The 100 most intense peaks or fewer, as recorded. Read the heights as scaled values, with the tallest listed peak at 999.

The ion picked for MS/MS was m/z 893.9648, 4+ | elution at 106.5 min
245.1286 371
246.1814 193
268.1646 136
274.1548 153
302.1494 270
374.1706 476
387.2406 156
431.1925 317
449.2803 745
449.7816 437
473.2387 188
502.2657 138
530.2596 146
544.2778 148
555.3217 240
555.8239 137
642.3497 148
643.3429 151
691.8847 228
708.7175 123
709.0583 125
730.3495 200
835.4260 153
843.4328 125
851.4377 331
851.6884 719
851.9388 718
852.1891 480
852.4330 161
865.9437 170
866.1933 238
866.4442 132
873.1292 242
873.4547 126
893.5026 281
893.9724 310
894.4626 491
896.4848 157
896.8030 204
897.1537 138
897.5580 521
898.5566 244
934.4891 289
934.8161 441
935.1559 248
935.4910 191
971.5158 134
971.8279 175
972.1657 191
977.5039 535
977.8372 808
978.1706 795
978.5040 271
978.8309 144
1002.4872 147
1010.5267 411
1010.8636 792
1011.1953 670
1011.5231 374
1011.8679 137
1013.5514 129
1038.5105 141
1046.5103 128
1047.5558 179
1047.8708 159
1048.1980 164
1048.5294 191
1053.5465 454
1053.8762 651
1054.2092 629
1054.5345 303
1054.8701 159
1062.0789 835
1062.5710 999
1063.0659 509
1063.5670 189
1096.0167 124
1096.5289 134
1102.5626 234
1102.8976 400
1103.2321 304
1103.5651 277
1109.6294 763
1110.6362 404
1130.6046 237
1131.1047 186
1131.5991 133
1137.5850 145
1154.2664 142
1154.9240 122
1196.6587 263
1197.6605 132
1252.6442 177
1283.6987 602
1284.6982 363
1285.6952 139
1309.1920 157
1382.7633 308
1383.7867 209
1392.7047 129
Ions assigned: 245.1286 (internal PF), 246.1814 (y2), 268.1646 (b3), 302.1494 (internal GPF), 374.1706 (internal PFE), 431.1925 (internal GPFE), 449.2803 (y8++), 449.7816 (y8++ 13C), 473.2387 (internal PFEV), 544.2778 (b5), 555.3217 (y10++), 555.8239 (y10++ 13C), 642.3497 (y12++), 643.3429 (b6), 691.8847 (y13++), 851.4377 (y32++++), 851.6884 (y32++++ 13C), 851.9388 (y32++++ 13C2), 852.1891 (y32++++ 13C3), 896.4848 (y26+++), 897.5580 (y8), 898.5566 (y8 13C), 934.4891 (y27+++), 934.8161 (y27+++ 13C), 935.1559 (y27+++ 13C2), 935.4910 (y27+++ 13C3), 977.5039 (y28+++), 977.8372 (y28+++ 13C), 978.1706 (y28+++ 13C2), 978.5040 (y28+++ 13C3), 1002.4872 (b19-NH3++), 1010.5267 (y29+++), 1010.8636 (y29+++ 13C), 1011.1953 (y29+++ 13C2), 1011.5231 (y29+++ 13C3), 1013.5514 (y20++), 1046.5103 (b20++), 1053.5465 (y30+++), 1053.8762 (y30+++ 13C), 1054.2092 (y30+++ 13C2), 1054.5345 (y30+++ 13C3), 1062.0789 (y21++), 1062.5710 (y21++ 13C), 1063.0659 (y21++ 13C2), 1063.5670 (y21++ 13C3), 1096.0167 (b21++), 1102.5626 (y31+++), 1102.8976 (y31+++ 13C), 1103.2321 (y31+++ 13C2), 1103.5651 (y31+++ 13C3), 1109.6294 (y10), 1110.6362 (y10 13C), 1130.6046 (y22++), 1131.1047 (y22++ 13C), 1131.5991 (y22++ 13C2), 1196.6587 (y11), 1197.6605 (y11 13C), 1283.6987 (y12), 1284.6982 (y12 13C), 1285.6952 (y12 13C2), 1382.7633 (y13), 1392.7047 (y27-NH3++)
Leading candidate: IGPFEVENALNEHPSVAESAVVSSPDPIRGEVVK
Estimated probability: 0.99
Mods: none
Elemental formula: C157H250N42O53
Monoisotopic mass: 3571.8158 Da
Error: +4.0 ppm
Bond coverage: 17 of 33
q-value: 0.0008
Source protein: Acyl-coenzyme A synthetase ACSM3, mitochondrial (ACSM3, Q53FZ2)
Position in protein: 488-521
Order not shown by the fragments: I1-G2, A9-E12, S15-A20, P25-D26, P27-V32, V33-K34

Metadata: Sample organism: Homo sapiens. Proteins were cut into peptides with trypsin. MS instrument: Orbitrap Exploris 480 | fragmentation: HCD.